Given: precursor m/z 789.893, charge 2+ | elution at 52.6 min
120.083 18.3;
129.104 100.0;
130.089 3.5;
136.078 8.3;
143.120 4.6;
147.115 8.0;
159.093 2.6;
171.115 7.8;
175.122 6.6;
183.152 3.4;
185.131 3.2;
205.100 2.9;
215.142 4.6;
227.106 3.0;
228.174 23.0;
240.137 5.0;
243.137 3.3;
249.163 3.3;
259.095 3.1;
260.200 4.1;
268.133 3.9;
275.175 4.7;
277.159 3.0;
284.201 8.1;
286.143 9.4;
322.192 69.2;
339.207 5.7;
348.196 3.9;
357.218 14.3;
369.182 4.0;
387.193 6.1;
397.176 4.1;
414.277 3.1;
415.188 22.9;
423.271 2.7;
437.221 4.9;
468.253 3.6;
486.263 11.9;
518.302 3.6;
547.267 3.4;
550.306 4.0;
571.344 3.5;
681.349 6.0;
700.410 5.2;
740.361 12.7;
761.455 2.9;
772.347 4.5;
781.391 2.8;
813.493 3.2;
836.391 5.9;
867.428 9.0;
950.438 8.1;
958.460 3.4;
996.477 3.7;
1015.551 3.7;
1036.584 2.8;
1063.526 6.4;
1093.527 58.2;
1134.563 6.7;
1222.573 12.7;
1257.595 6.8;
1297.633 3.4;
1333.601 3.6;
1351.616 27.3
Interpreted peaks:
175.122: y1
322.192: y2
437.221: y3
550.306: y4
681.349: y5
867.428: y6
996.477: y7
1093.527: y8
547.267: y8²⁺
1222.573: y9
1351.616: y10
740.361: y11²⁺
228.174: b2
357.218: b3
486.263: b4
1257.595: b10
1333.601: y10-H2O
339.207: b3-H2O
468.253: b4-H2O
227.106: internal EP
259.095: internal EE
369.182: internal KEE-H2O
387.193: internal KEE
772.347: internal PEWMLD
120.083: immonium F
159.093: immonium W
Top hit: VKEEPEWMLDFR
Chance of being right: 0.99
Modifications: none
Molecular formula: C72H107N17O21S
Calculated mass: 1577.7548 Da
Share of listed intensity explained: 53%
Bond coverage: 11 of 11
Neutral mass: 1577.771 Da

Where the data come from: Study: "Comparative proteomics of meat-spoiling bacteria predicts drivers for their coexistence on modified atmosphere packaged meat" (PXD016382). Experimental condition: material: bacterial cells; medium: meat simulation medium; time: exponential growth phase. Digestion: trypsin. MS/MS on Q Exactive HF-X, fragmentation by HCD.